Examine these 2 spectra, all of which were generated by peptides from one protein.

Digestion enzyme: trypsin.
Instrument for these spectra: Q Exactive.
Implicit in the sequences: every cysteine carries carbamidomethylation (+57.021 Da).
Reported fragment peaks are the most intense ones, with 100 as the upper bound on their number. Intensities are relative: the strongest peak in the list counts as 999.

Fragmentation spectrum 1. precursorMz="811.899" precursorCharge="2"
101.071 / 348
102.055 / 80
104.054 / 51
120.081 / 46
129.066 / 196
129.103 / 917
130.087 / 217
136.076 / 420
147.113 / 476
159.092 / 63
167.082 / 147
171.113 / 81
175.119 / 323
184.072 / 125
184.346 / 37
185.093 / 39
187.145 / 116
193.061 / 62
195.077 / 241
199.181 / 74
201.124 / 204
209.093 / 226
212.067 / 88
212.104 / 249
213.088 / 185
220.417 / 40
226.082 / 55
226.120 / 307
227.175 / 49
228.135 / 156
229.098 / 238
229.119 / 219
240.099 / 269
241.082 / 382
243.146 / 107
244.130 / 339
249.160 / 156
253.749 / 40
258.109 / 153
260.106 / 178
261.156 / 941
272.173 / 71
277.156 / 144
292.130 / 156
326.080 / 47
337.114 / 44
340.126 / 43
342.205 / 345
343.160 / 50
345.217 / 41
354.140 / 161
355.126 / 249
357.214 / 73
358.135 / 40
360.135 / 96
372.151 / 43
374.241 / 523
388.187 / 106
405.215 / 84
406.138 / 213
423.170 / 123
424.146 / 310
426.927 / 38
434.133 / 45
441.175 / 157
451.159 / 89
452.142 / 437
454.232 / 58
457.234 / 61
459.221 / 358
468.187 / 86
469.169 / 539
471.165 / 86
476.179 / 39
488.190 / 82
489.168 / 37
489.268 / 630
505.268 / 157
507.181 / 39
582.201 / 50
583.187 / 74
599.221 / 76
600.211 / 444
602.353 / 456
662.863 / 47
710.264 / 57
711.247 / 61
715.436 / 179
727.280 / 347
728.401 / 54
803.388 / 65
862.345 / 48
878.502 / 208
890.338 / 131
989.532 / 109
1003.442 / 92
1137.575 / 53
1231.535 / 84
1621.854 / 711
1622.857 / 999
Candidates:
1. QENNMQYILDLNK (99%)
Fragment ions: 147.113 y1 +K | 261.156 y2 +N | 374.241 y3 +L | 489.268 y4 +D | 602.353 y5 +L | 715.436 y6 +I | 878.502 y7 +Y | 258.109 b2 +QE | 372.151 b3 +N | 129.103 y1-H2O | 130.087 y1-NH3 | 243.146 y2-H2O | 244.130 y2-NH3 | 357.214 y3-NH3 | 989.532 y8-NH3 | 240.099 b2-H2O | 241.082 b2-NH3 | 354.140 b3-H2O | 355.126 b3-NH3 | 468.187 b4-H2O | 469.169 b4-NH3 | 599.221 b5-H2O | 600.211 b5-NH3 | 727.280 b6-H2O | 1231.535 b10-H2O | 101.071 a1 | 803.388 precursor-NH3++ | 199.181 int. IL-CO | 201.124 int. LD-CO | 227.175 int. IL | 228.135 int. LN | 229.119 int. LD | 249.160 int. YI-CO | 260.106 int. MQ | 277.156 int. YI | 292.130 int. QY | 340.126 int. ENN-H2O | 342.205 int. ILD | 343.160 int. DLN | 358.135 int. ENN | 360.135 int. NNM | 405.215 int. QYI | 423.170 int. MQY | 488.190 int. NNMQ | 505.268 int. YILD | 102.055 imm. E | 104.054 imm. M | 136.076 imm. Y

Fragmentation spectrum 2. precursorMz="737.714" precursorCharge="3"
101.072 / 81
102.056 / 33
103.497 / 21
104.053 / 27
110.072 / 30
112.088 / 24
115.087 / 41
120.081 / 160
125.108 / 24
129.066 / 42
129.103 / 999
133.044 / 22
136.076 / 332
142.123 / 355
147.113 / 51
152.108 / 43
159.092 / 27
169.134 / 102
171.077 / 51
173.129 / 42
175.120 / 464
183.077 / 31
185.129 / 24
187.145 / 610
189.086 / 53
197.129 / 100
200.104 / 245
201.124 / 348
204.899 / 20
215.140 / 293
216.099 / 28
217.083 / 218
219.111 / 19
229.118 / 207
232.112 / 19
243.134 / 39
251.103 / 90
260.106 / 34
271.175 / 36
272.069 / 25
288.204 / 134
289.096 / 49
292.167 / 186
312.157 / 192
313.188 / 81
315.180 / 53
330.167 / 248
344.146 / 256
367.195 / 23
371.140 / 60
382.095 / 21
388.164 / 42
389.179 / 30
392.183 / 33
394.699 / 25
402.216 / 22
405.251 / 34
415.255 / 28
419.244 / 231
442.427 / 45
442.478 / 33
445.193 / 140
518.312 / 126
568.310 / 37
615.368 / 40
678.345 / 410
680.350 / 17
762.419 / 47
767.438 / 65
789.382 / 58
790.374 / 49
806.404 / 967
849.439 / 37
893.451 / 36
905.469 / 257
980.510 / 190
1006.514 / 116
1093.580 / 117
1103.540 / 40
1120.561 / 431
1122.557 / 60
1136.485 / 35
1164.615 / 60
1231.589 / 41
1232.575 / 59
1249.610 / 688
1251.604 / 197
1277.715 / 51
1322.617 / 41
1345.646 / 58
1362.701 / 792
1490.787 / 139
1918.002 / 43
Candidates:
1. ITDIDYKIENTVQCVMLR (99%)
Fragment ions: 175.120 y1 +R | 288.204 y2 +L | 419.244 y3 +M | 518.312 y4 +V | 678.345 y5 +C | 806.404 y6 +Q | 905.469 y7 +V | 1006.514 y8 +T | 1120.561 y9 +N | 1249.610 y10 +E | 1362.701 y11 +I | 1490.787 y12 +K | 215.140 b2 +IT | 330.167 b3 +D | 849.439 b7 | 271.175 y2-NH3 | 402.216 y3-NH3 | 789.382 y6-NH3 | 1103.540 y9-NH3 | 1231.589 y10-H2O | 1232.575 y10-NH3 | 197.129 b2-H2O | 312.157 b3-H2O | 187.145 a2 | 173.129 int. TV-CO | 189.086 int. TD-CO | 201.124 int. TV | 216.099 int. NT | 217.083 int. TD | 229.118 int. DI | 232.112 int. CV-CO | 243.134 int. IE | 260.106 int. CV | 289.096 int. QC | 292.167 int. YK | 344.146 int. DID | 388.164 int. VQC | 392.183 int. IDY | 405.251 int. YKI | 445.193 int. TDID | 101.072 imm. Q | 102.056 imm. E | 104.053 imm. M | 112.088 imm. R-NH3 | 133.044 imm. C(cam) | 136.076 imm. Y

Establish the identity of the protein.
Uracil phosphoribosyltransferase (upp, A0A0B7GS01, Treponema phagedenis).

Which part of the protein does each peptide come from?
ITDIDYKIENTVQCVMLR (154-171), QENNMQYILDLNK (208-220).

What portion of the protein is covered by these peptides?
9%, that is 31 of 354 residues.